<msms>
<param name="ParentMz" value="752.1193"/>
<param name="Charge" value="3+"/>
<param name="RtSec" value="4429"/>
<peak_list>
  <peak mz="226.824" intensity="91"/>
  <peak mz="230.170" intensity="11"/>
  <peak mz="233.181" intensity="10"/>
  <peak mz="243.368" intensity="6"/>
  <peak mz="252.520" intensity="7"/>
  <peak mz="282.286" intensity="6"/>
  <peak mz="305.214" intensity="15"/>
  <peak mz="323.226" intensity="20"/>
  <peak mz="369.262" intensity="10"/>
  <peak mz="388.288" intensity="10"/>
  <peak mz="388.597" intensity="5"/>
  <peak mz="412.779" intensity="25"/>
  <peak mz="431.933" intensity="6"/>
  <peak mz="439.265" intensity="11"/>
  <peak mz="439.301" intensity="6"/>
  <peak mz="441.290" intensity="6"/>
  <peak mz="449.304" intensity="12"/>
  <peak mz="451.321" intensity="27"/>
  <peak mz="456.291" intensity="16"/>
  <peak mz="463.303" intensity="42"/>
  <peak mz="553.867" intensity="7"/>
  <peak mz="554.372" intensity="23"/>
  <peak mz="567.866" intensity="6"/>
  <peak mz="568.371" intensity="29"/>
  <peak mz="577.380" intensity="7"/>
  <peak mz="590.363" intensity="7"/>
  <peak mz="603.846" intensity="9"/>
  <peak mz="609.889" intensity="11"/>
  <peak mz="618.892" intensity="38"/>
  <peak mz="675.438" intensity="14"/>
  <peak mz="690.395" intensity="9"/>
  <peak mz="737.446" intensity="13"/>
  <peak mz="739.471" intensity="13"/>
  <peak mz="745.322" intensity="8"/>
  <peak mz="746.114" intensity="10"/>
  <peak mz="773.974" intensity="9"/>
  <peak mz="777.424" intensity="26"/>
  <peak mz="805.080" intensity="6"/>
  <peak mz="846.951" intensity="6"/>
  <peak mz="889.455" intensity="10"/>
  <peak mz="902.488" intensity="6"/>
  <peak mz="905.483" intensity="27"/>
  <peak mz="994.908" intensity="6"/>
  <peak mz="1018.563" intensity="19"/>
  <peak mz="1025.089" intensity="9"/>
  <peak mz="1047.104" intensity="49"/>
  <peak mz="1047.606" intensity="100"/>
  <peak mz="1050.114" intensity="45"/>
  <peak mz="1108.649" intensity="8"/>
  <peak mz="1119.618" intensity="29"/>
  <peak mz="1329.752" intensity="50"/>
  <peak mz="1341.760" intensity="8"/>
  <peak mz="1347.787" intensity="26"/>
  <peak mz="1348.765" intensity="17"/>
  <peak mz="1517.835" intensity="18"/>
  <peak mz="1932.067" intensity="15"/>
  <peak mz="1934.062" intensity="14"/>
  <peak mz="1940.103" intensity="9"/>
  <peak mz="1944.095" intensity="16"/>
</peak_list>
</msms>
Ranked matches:
1. [TMTpro]-K[TMTpro]STPITLQSFSPALR (firm)
Modified residues: a TMTpro tag on the N-terminus and a TMTpro tag on K1
Error: +0.8 ppm
Cleavages seen: 9 of 14
Protein: FHA domain-containing protein (Bd0031, Q6MRP4)
Residues: 125-139
Neutral mass: 2253.336 Da
Order taken from the database: P4-I5, F10-S11, P12-R15
Peak labels: 1329.752 (y12); 463.303 (b3++); 618.892 (b6++); 568.371 (b5++); 1119.618 (y10); 905.483 (y8); 777.424 (y7); 412.779 (b2++); 1018.563 (y9); 1517.835 (y14); 456.291 (y4); 305.214 (tag ion); 675.438 (b7++); 739.471 (b8++); 439.265 (y4-NH3); 609.889 (b6-H2O++); 746.114 (parent-H2O+++); 369.262 (b1++); 690.395 (y6); 773.974 (b9-H2O++)

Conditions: The specimen is from Bdellovibrio bacteriovorus HD100. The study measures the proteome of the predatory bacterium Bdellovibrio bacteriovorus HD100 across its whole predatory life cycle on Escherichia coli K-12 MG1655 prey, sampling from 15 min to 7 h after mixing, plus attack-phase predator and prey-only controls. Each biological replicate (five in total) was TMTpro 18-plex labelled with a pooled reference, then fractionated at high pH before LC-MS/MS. Recorded for this sample: strain: HD100 and K-12 MG1655; material: cell pellet; genotype: wild type; medium: Ca/HEPES buffer. The peptides come from proteins digested with trypsin. What were the spectra measured on? Orbitrap Fusion Lumos.